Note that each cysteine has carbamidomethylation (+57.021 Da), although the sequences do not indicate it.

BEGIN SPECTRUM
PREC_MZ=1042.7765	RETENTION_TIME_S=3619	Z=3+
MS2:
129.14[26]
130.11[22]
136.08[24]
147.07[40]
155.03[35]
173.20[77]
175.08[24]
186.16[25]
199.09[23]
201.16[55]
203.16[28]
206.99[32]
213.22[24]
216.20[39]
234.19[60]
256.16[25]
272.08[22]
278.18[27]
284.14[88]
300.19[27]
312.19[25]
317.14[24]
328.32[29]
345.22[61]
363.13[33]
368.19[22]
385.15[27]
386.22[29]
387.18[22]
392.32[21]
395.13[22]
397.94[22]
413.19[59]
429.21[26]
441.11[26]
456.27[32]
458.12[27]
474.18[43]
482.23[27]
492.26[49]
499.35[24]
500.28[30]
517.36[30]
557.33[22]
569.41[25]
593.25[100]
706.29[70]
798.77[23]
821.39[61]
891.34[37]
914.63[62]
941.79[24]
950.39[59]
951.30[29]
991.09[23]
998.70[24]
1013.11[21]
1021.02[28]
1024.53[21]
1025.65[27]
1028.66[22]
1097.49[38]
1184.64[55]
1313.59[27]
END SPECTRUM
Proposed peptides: {"SLSQTSSYNASMADSPGEESFEDLTEESK": "99%"}
Chemical formula: C128H196N32O57S
Intensity explained: 38%
Backbone bonds with an ion: 14 of 28
Source protein: Protein FAN (NSMAF, Q92636)
Species: Homo sapiens
Peaks accounted for:
- 147.07: y1
- 234.19: y2
- 363.13: y3
- 492.26: y4
- 593.25: y5
- 706.29: y6
- 821.39: y7
- 950.39: y8
- 1097.49: y9
- 1184.64: y10
- 1313.59: y11
- 798.77: y14^2
- 201.16: b2
- 517.36: b5
- 129.14: y1-H2O
- 173.20: a2
- 136.08: imm Y
- 951.30: y8+i

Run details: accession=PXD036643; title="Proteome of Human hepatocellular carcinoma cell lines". Species: Homo sapiens. Sample details: run type: fraction series; strain: HCCLM3; material: cultured cells; health: hepatocellular carcinoma; medium: DMEM with 10% fetal bovine serum; extract: whole-cell lysate tryptic peptides, high-pH reversed-phase fractionated; fraction: 1. For digestion, trypsin was used. MS instrument: Q Exactive HF | fragmentation: HCD. Expect fragment mass errors of up to 0.5 m/z.